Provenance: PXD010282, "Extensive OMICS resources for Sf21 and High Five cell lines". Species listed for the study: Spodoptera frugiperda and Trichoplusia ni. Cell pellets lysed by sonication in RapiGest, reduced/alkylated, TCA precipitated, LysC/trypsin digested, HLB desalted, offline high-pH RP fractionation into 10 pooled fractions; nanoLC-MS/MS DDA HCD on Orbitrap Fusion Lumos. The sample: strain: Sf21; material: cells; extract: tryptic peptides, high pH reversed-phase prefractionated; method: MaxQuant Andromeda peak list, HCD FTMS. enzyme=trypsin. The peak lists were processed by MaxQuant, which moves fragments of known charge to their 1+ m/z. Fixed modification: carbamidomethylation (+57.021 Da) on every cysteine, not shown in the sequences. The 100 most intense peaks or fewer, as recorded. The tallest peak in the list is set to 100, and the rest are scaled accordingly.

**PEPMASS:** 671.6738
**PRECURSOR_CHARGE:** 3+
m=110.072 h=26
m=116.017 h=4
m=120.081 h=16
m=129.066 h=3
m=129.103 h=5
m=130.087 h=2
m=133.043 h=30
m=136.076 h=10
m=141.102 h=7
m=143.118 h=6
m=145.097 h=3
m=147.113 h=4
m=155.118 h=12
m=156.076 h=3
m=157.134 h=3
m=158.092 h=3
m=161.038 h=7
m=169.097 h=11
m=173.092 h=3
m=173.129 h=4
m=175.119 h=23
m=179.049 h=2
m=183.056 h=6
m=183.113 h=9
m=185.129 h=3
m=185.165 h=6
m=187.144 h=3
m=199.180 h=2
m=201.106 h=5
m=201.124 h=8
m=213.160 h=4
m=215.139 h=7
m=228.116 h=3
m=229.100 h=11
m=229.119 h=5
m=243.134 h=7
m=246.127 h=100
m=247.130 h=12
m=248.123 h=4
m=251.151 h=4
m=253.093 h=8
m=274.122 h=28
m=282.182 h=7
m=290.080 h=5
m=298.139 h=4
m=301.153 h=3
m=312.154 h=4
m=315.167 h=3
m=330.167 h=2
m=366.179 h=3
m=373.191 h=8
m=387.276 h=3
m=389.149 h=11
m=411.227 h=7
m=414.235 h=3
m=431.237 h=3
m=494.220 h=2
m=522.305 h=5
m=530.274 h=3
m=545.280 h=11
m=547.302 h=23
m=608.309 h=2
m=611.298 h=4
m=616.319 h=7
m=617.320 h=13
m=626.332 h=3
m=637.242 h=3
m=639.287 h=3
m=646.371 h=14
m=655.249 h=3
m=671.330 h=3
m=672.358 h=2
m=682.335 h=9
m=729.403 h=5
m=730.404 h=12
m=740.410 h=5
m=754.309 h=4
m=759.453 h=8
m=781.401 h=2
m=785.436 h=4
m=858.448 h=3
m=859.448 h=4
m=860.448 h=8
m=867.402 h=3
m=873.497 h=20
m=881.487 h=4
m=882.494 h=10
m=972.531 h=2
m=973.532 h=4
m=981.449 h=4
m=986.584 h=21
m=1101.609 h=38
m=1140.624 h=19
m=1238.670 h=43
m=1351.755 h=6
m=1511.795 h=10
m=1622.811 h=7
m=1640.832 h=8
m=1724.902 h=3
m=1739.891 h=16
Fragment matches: 110.072 (immonium H); 133.043 (a1); 158.092 (y1-NH3); 175.119 (y1); 185.165 (internal LV-CO); 201.124 (internal VE-CO); 213.160 (internal LV); 229.119 (internal VE); 246.127 (a2); 247.130 (a2 iso1); 251.151 (internal LH); 253.093 (internal HD); 274.122 (b2); 290.080 (internal EC); 366.179 (internal LHD); 373.191 (b3); 387.276 (y3); 389.149 (internal VEC); 530.274 (y4-NH3); 547.302 (y4); 646.371 (y5); 759.453 (y6); 873.497 (y7); 986.584 (y8); 1101.609 (y9); 1238.670 (y10); 1351.755 (y11); 1511.795 (y12); 1622.811 (y13-H2O); 1640.832 (y13); 1739.891 (y14)
What it could be:
- CLVECLHDLNLVCIVR - 99%
Elemental formula: C85H145N25O25S3; Theoretical neutral mass: 2012.0006 Da; Measured neutral mass: 2012.000 Da; Stretches of unproven order: C1-L2, I14-V15